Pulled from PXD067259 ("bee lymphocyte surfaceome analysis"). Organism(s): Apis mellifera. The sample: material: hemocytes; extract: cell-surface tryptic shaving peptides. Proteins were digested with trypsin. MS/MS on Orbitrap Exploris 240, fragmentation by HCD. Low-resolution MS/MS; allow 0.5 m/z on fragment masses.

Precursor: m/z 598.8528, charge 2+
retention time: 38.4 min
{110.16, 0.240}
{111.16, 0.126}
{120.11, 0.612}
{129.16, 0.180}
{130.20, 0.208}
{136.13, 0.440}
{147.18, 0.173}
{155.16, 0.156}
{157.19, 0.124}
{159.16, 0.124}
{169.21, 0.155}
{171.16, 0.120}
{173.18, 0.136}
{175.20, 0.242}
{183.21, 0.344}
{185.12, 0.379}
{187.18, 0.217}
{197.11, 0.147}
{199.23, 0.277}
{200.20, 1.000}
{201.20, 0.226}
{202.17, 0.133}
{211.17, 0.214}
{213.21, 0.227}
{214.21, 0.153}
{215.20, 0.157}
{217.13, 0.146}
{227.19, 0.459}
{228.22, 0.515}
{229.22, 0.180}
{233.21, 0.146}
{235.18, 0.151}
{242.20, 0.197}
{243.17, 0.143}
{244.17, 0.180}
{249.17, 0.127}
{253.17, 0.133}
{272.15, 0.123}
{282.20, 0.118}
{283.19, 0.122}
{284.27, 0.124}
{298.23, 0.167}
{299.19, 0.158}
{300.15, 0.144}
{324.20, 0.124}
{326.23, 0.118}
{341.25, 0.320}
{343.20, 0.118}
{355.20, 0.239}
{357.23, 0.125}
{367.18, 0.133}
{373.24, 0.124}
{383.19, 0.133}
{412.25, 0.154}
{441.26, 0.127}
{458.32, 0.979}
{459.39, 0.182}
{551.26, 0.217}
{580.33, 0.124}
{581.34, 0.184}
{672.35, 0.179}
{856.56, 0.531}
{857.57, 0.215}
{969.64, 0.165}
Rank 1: NLIAIVDPVSR
How sure: 0.99
Lower-ranked matches: none found
PTMs: none | Precursor error: -1.2 ppm | Bond coverage: 6 of 10 | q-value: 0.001 | Organism: Apis mellifera | Observed mass: 1195.691 Da | Termini: one end was not made by the enzyme | Residues whose order the peaks leave open: N1-L2, V6-D7, P8-S10
Peak annotations: 175.20 = y1 | 458.32 = y4 | 672.35 = y6 | 856.56 = y8 | 969.64 = y9 | 228.22 = b2 | 341.25 = b3 | 412.25 = b4 | 157.19 = y1-H2O | 244.17 = y2-H2O | 441.26 = y4-NH3 | 211.17 = b2-NH3 | 324.20 = b3-NH3 | 200.20 = a2 | 459.39 = y4 13C | 857.57 = y8 13C